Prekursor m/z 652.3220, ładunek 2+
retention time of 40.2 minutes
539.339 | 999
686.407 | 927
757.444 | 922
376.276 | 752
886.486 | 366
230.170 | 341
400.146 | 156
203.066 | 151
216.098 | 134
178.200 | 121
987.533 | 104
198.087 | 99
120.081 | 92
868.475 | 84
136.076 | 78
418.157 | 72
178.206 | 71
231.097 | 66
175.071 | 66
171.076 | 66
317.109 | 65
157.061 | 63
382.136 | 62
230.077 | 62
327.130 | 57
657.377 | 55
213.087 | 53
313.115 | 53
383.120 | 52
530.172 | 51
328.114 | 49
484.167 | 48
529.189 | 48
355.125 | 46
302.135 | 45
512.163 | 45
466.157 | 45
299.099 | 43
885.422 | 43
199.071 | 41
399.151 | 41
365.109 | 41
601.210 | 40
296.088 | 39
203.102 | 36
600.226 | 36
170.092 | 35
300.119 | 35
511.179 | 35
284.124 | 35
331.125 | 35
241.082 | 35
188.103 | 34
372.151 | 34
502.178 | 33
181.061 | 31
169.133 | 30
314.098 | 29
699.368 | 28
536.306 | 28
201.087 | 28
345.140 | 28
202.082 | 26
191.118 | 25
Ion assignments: imm. F = 120.081, imm. Y = 136.076, a2 = 175.071, internal-NT-CO = 188.103, internal-NT-H2O = 198.087, internal-EA = 201.087, internal-DN-CO = 202.082, b2 = 203.066, internal-TE-CO = 203.102, internal-TE-H2O = 213.087, internal-NT = 216.098, internal-DN = 230.077, cleaved tag = 230.170, internal-TE = 231.097, internal-TEA-H2O = 284.124, b3-H2O = 299.099, internal-TEA = 302.135, internal-DNT-H2O = 313.115, b3 = 317.109, internal-NTE-H2O = 327.130, internal-DNT = 331.125, internal-NTE = 345.140, y1 = 376.276, b4-H2O = 400.146, b4 = 418.157, b5-H2O = 529.189, b5-NH3 = 530.172, y2 = 539.339, b6-H2O = 600.226, b6-NH3 = 601.210, y3 = 686.407, y4 = 757.444, y5-H2O = 868.475, y5 = 886.486, y6 = 987.533
ID: SDNTEAFYK[TMT6plex]
Reliability: 0.99
Formula: C55[13C]4H87N12[15N]O20
Theoretical neutral mass: 1302.6295 Da
Taxon: Mus musculus
Measured neutral mass: 1302.629 Da
Stretches of unproven order: S1-D2

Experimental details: Sampled organism(s): Mus musculus. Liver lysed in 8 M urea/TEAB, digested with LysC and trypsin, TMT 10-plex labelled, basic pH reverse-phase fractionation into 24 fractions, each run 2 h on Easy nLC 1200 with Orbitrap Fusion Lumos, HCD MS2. Experimental condition: run type: fraction series; material: liver; genotype: Hlcs floxed; time: 24 h fasted; tmt mix: eGFP-injected control and iCre-injected Hlcs liver knockout; fraction: 8. For digestion, trypsin was used. Measured on Orbitrap Fusion Lumos (HCD).